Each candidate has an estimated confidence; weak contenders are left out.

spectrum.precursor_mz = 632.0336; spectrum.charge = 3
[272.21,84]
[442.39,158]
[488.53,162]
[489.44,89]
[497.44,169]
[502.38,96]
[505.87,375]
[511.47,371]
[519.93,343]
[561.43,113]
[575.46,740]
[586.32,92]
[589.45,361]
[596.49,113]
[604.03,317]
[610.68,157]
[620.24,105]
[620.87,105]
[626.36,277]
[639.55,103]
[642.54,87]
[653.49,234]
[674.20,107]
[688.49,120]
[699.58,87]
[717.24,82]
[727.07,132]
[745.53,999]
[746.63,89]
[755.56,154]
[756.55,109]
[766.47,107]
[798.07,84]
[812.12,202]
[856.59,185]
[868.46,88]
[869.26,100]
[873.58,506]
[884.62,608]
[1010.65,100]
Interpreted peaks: {"y2 +PR": 272.21, "y4 +GL": 442.39, "y5 +F": 589.45, "y6 +V": 688.49, "y7 +G": 745.53, "y8 +Q": 873.58, "y9 +H": 1010.65, "y9++": 505.87, "b4": 642.54, "b5 +G": 699.58, "b7 +GQ": 884.62, "b8++ +H": 511.47, "b9++ +Q": 575.46, "b10++ +G": 604.03, "b11++ +V": 653.49, "b12++ +F": 727.07, "b13++ +G": 755.56, "b14++ +L": 812.12, "b8-H2O++": 502.38, "a7 or y8-NH3": 856.59, "parent-H2O+++": 626.36, "y7 13C": 746.63}
Potential peptides:
  [+229.1629]-LISVGGQHQGVFGLPR, probability 99%
Modifications: a TMT 6/10/11-plex tag on the N-terminus
Calculated mass: 1893.0788 Da
Precursor mass error: +0.1 ppm
Share of listed intensity explained: 74%
Backbone bonds with an ion: 10 of 15
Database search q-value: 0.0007
Taxon: Homo sapiens
Neutral mass: 1893.079 Da

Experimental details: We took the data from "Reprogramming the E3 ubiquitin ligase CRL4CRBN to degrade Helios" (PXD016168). In terms of species, the sample is from Homo sapiens. Sample details: run type: fraction series; strain: Jurkat; material: cells; health: T-cell acute lymphoblastic leukemia cell line; time: 4 hours; tmt channels: vehicle (DMSO) x3, ALV1 1 µM, ALV2 1 µM; fraction: 16. Proteolysis: trypsin. How were the spectra acquired? On Orbitrap Fusion Lumos, using CID. Fragment tolerance: 0.5 m/z.